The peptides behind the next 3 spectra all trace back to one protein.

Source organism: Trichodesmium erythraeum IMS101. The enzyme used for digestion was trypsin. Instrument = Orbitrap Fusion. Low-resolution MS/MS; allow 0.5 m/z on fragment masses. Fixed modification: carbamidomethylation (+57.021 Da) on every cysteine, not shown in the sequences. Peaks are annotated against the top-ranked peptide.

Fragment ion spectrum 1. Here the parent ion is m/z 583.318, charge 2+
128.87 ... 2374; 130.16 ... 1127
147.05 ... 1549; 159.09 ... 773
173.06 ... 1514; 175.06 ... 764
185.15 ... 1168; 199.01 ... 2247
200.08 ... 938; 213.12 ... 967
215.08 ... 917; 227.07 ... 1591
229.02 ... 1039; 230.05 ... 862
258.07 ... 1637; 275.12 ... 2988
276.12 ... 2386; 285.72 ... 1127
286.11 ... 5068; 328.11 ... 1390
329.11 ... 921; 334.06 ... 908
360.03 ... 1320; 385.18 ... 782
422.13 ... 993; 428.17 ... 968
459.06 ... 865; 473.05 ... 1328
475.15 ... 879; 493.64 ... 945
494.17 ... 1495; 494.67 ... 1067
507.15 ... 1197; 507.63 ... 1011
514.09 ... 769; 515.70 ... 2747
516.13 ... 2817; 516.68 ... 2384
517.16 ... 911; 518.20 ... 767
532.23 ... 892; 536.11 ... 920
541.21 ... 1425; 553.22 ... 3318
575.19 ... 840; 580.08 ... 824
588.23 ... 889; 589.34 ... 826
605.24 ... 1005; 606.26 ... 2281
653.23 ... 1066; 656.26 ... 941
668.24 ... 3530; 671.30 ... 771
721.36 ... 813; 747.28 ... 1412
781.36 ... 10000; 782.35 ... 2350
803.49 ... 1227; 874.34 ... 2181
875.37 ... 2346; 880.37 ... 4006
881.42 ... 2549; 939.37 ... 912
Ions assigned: y1 at 147.05 | y2 at 275.12 | y3 at 422.13 | y4 at 553.22 | y5 at 668.24 | y6 at 781.36 | y7 at 880.37 | b2 at 173.06 | b3 at 286.11 | b4 at 385.18 | a3 or y2-NH3 at 258.07 | y6 iso1 at 782.35 | y7 iso1 at 881.42
Candidate sequences: {"DGLVLDMFKK": 0.99}

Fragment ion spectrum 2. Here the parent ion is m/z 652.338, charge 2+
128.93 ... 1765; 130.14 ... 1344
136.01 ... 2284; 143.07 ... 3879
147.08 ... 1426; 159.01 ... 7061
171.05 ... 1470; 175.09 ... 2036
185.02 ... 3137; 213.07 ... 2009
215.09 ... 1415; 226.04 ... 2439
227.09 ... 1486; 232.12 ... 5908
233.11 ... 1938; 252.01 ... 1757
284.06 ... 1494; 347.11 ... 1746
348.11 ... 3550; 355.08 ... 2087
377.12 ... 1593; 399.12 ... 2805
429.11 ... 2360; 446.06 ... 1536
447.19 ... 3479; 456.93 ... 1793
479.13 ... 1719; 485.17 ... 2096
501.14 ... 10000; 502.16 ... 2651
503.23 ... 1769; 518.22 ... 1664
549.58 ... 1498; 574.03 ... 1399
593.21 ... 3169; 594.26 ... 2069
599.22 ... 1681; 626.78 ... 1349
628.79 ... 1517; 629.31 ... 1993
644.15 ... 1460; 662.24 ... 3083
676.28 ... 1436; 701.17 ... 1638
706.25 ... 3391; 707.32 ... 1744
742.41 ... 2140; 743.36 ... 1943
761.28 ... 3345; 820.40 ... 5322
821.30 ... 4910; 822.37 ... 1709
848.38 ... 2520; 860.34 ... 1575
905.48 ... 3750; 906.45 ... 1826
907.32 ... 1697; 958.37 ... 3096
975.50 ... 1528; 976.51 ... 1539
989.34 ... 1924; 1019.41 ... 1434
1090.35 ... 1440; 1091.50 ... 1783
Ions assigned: y1 at 147.08 | y4 at 501.14 | y5 at 629.31 | y6 at 742.41 | y7 at 905.48 | y8 at 1091.50 | b2 at 213.07 | b3 at 399.12 | a2 at 185.02 | immonium Y at 136.01 | immonium W at 159.01 | y4 iso1 at 502.16 | y7 iso1 at 906.45
Candidate sequences: {"DPWYIKPQEK": 0.99}

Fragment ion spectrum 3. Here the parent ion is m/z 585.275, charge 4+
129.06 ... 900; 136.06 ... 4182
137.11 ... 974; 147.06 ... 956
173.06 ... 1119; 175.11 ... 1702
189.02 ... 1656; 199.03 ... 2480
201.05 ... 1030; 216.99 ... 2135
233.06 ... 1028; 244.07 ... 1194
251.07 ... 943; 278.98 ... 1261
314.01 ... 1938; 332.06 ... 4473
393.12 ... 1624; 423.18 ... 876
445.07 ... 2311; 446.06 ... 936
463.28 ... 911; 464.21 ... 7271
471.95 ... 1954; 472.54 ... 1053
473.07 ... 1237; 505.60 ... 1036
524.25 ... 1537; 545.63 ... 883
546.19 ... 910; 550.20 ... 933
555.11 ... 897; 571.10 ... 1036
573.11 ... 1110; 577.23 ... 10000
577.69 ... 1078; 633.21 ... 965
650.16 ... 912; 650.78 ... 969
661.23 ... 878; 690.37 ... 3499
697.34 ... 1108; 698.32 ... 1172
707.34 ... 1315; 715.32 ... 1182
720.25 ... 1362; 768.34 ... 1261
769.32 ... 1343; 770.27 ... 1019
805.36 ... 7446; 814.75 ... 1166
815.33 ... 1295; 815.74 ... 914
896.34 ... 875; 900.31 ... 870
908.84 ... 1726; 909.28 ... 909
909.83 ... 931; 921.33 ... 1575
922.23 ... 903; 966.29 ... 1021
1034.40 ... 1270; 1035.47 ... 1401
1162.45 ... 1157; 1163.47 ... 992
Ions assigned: y1 at 175.11 | y3 at 423.18 | y4 at 524.25 | y5 at 661.23 | y7 at 921.33 | y8 at 1034.40 | y9 at 1162.45 | y10++ at 650.78 | y11++ at 707.34 | y13++ at 815.33 | y14+++ at 577.23 | y15++ at 908.84 | y16++ at 966.29 | b3 at 244.07 | immonium Y at 136.06 | y7 iso1 at 922.23 | y9 iso1 at 1163.47
Candidate sequences: {"SGVYDSTTDIHQLMEHTFTR": 0.99}

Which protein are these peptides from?
Hydrogen:quinone oxidoreductase (Tery_3368, Q10Z54).

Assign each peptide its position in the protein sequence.
SGVYDSTTDIHQLMEHTFTR (288-307), DGLVLDMFKK (380-389), DPWYIKPQEK (424-433).

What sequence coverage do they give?
That is 40 of 534 residues, so 7%.